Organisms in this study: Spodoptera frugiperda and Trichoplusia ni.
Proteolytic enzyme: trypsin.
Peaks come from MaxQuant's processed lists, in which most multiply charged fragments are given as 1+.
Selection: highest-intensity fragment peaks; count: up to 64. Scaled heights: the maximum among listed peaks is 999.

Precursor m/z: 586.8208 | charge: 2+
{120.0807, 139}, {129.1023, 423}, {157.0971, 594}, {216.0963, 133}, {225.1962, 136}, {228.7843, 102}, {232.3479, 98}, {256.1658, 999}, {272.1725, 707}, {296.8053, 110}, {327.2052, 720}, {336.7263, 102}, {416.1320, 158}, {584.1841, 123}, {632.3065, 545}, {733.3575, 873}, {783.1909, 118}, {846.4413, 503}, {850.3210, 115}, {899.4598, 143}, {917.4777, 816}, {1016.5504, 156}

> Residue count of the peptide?
It has 11 residues.

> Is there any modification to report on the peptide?
Yes, the peptide has carbamylation on the N-terminus.

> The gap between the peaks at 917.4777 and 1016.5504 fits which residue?
That is a gap of 99.0727, so it matches valine (V) (residue mass 99.0684).

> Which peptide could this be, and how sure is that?
(carb)-IVALTGPEAMK, probability 85%

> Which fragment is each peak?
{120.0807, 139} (?), {129.1023, 423} (a1), {157.0971, 594} (b1), {216.0963, 133} (?), {225.1962, 136} (?), {228.7843, 102} (?), {232.3479, 98} (?), {256.1658, 999} (b2), {272.1725, 707} (?), {296.8053, 110} (?), {327.2052, 720} (b3), {336.7263, 102} (?), {416.1320, 158} (?), {584.1841, 123} (?), {632.3065, 545} (y6), {733.3575, 873} (y7), {783.1909, 118} (?), {846.4413, 503} (y8), {850.3210, 115} (?), {899.4598, 143} (y9-H2O), {917.4777, 816} (y9), {1016.5504, 156} (y10)

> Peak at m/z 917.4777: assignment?
m/z 917.4777, ion y9, the last 9 residues (ALTGPEAMK), charge 1+.

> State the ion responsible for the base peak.
The signal at m/z 256.1658 is annotated b2: the first 2 residues (IV), charge 1+.

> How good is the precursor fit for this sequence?
The mass error is 0.0 ppm, as the calculated m/z is 586.8208.

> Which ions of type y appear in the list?
y6, y7, y8, y9 and y10.